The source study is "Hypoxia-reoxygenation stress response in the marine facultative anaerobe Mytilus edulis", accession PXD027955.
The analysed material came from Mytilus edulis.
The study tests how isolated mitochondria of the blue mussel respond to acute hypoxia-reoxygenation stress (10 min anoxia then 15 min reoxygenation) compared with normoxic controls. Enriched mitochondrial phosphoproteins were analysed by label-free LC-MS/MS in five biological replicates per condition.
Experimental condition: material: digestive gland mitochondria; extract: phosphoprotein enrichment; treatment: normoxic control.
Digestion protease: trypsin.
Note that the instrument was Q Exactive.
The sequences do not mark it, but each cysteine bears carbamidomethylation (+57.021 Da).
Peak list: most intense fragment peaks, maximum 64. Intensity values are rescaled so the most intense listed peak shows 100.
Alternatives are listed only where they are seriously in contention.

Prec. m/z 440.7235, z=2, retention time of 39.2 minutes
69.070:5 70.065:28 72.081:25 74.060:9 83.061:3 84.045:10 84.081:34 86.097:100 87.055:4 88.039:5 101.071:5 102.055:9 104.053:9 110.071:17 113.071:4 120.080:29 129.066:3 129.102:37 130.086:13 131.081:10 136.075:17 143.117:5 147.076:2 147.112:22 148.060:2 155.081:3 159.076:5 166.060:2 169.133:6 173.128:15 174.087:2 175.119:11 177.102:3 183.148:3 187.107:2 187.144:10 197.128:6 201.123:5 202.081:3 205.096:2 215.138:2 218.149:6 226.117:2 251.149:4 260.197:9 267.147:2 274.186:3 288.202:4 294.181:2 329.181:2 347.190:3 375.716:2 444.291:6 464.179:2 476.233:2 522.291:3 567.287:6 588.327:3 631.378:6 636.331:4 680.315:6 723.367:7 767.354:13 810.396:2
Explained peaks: 147.112: y(1), 218.149: y(2), 347.190: y(3), 476.233: y(4), 767.354: y(7), 201.123: b(2), 129.102: y(1)-18, 130.086: y(1)-17, 329.181: y(3)-18, 173.128: a(2), 84.045: Imm-E-18, 84.081: Imm-K-17, 86.097: Imm-L/I, 102.055: Imm-E, 120.080: Imm-F
Possible sequences:
1. ISGFEEAK, 0.95
Elemental formula: C39H61N9O14
Mass error: -1.5 ppm
Explained intensity: 51%
Residues whose order the peaks leave open: G3-F4